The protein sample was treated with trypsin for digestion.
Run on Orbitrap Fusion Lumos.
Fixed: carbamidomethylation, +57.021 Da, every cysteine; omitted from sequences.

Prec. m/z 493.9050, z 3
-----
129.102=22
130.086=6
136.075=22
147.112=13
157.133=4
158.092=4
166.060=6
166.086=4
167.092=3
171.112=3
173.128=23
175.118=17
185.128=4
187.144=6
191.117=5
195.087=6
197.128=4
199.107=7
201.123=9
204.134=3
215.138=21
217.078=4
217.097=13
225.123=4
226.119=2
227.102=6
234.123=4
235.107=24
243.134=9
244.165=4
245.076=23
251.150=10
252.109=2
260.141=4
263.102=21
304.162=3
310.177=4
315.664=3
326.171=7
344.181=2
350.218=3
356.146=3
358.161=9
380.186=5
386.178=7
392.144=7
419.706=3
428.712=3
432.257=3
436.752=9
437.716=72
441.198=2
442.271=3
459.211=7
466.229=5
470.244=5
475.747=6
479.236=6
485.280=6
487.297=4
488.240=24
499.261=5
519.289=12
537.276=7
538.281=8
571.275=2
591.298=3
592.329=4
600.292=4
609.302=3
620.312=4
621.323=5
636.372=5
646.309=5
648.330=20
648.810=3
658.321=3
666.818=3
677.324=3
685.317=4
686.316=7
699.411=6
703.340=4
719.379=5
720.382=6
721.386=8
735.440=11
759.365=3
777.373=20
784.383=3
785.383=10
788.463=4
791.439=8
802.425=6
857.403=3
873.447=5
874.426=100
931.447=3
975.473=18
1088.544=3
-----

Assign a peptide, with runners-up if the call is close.
FDELTPEESKER
Certainty: secure
Competing matches: none found

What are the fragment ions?
y1-NH3 158.092 | int. TP-CO 171.112 | y1 175.118 | int. LT-CO 187.144 | int. LT-H2O 197.128 | int. TP 199.107 | int. LT 215.138 | int. EL-H2O 225.123 | int. PE 227.102 | a2 235.107 | int. EL 243.134 | int. DE 245.076 | b2 263.102 | y2 304.162 | y5-H2O^2 315.664 | int. ELT-H2O 326.171 | int. ELT 344.181 | int. PEE 356.146 | int. DEL 358.161 | y6-H2O^2 380.186 | b3 392.144 | y7-H2O^2 428.712 | y3 432.257 | y7^2 437.716 | int. DELT 459.211 | y8-H2O^2 479.236 | y8^2 488.240 | y4 519.289 | int. PEESK 571.275 | y10-H2O^2 600.292 | y10^2 609.302 | y5 648.330 | y11^2 666.818 | b6-H2O 685.317 | y6-H2O 759.365 | y6 777.373 | y7-NH3 857.403 | y7 874.426 | y8 975.473

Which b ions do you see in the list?
b2 and b3.